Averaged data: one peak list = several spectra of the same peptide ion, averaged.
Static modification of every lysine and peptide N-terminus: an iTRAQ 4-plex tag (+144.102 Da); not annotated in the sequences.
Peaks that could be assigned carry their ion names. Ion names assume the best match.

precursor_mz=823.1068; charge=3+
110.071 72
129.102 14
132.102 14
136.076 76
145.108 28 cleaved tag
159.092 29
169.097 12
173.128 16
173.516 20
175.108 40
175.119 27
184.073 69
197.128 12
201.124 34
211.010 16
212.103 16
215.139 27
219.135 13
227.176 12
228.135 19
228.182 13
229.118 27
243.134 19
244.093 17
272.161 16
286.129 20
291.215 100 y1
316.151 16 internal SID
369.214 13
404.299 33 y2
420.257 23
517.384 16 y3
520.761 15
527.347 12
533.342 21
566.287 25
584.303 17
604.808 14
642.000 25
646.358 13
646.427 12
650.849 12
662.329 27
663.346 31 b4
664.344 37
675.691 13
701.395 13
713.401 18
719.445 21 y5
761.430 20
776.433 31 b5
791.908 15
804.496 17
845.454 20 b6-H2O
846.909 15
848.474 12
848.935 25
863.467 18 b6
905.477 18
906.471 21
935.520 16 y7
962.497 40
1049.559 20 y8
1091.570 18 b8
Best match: FLEEISIDIDVNSESDLLK
Confidence: high, 99%
Competing matches: none
PTMs: only the fixed ones
Calculated monoisotopic mass: 2466.2985 Da
Bond coverage: 10 of 18
Stretches of unproven order: F1-E4, I7-D8, I9-V11, S13-E14, S15-D16

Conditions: The sample under study is from Plasmodium falciparum. Fragmented using HCD.